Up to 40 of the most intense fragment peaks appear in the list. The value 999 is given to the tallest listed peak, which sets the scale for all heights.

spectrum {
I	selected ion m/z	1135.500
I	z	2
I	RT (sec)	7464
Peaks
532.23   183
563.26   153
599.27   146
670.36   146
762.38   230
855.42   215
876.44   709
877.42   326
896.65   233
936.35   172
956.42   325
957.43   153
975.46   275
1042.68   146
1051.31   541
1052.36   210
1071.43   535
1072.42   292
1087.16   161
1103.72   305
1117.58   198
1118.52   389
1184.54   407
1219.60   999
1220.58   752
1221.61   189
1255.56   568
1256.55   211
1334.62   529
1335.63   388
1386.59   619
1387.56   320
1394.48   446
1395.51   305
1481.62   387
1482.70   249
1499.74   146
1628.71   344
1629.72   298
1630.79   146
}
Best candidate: GEYEYFM(ox)DPFVNTETNIGK (confident, 99%)
Mods: oxidation on M7; Monoisotopic mass: 2268.9885 Da; Share of listed intensity explained: 58%; Backbone bonds with an ion: 10 of 18; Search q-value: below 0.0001; Precursor neutral mass: 2268.985 Da; Residues whose order the peaks leave open: G1-E2, Y3-E4, P9-F10, T13-E14, T15-K19
Labelled peaks: y5 at 532.23; y7 at 762.38; y8 at 876.44; y9 at 975.46; y11 at 1219.60; y12 at 1334.62; y13 at 1481.62; y14 at 1628.71; y15^2 at 896.65; y17^2 at 1042.68; b7 at 936.35; b8 at 1051.31; b11 at 1394.48; y8 isotope at 877.42; b8 isotope at 1052.36; y11 isotope at 1220.58; y12 isotope at 1335.63; b11 isotope at 1395.51; y13 isotope at 1482.70; y14 isotope at 1629.72

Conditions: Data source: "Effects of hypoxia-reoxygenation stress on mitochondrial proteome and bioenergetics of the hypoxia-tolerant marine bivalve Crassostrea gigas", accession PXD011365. This sample is of Magallana gigas origin. Enzyme used for proteolysis: trypsin. Fragmentation by CID. Fragment tolerance: 0.5 m/z.